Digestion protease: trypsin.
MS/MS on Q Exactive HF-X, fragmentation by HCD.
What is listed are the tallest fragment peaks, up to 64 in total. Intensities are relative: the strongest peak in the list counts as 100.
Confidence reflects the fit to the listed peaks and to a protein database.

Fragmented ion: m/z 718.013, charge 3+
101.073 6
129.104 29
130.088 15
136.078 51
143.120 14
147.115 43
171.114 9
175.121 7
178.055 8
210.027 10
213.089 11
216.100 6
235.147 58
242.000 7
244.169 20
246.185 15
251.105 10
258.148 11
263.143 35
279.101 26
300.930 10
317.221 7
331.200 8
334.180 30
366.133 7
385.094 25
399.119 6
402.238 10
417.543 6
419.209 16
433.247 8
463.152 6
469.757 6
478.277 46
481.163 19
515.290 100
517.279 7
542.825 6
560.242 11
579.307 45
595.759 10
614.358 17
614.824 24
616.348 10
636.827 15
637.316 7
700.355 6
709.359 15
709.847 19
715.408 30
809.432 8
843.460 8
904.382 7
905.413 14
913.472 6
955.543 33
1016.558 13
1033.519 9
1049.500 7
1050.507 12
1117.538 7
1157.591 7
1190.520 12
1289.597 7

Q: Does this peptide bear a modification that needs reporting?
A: No, none.

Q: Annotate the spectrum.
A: 101.073 (Imm-Q), 129.104 (y1-H2O), 130.088 (y1-NH3), 136.078 (Imm-Y), 143.120 (int(VA-CO)), 147.115 (y1), 171.114 (int(VA)), 216.100 (int(QS)), 235.147 (a2), 244.169 (y2), 258.148 (y5++), 263.143 (b2), 331.200 (y3), 334.180 (b3), 433.247 (b4), 515.290 (y5), 614.358 (y6), 715.408 (y7), 843.460 (y8), 913.472 (y9-NH3)

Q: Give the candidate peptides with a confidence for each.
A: YVAVDTQSDENSQTVPSSPK
Estimated confidence: 99%

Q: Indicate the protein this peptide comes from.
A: Peptidase T (pepT, A0AB35FZT8, Leuconostoc gelidum), residues 16 to 35; it is shared, with other genes numbering 1.